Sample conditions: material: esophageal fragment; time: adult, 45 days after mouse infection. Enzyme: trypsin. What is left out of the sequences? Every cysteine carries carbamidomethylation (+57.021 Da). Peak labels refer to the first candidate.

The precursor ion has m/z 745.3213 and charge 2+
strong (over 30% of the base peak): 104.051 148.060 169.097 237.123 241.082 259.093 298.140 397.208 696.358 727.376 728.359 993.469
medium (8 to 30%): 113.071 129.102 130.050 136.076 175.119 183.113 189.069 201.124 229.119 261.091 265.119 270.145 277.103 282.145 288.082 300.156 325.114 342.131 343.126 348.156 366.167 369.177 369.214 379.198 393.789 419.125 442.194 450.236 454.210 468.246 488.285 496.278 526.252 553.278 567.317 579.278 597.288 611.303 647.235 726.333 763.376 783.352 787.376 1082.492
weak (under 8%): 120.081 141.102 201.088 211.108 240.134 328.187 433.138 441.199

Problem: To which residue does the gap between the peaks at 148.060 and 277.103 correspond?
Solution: For a gap of 129.043, the match is glutamate (E), with residue mass 129.043.

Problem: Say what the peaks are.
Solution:
| m/z | ion |
|---|---|
| 148.06 | y1 |
| 277.10 | y2 |
| 229.12 | b2 |
| 300.16 | b3 |
| 397.21 | b4 |
| 468.25 | b5 |
| 597.29 | b6 |
| 696.36 | b7 |
| 1082.49 | b11 |
| 130.05 | y1-H2O |
| 259.09 | y2-H2O |
| 211.11 | b2-H2O |
| 282.15 | b3-H2O |
| 379.20 | b4-H2O |
| 450.24 | b5-H2O |
| 579.28 | b6-H2O |
| 201.12 | a2 |
| 369.21 | a4 |
| 240.13 | internal APA |
| 288.08 | internal DDG |
| 298.14 | internal PAE |
| 328.19 | internal EVV |
| 369.18 | internal APAE |
| 419.13 | internal DDGM |
| 433.14 | internal DGME |
| 496.28 | internal PAEVV |
| 611.30 | internal PAEVVD |
| 104.05 | imm(M) |

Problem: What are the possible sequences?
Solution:
- EVAPAEVVDDGMEE [secure]

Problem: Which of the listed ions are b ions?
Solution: b2, b3, b4, b5, b6, b7 and b11.

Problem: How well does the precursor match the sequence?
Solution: m/z (calc) = 745.3218; error = -0.6 ppm.

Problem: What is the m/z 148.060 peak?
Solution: m/z 148.060 is due to y1, that is, the last residue (E), charge 1+.

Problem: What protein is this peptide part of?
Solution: Putative heat shock protein (A0A3Q0KHG3), residues 703 to 716; number of other genes with the same peptide: 1.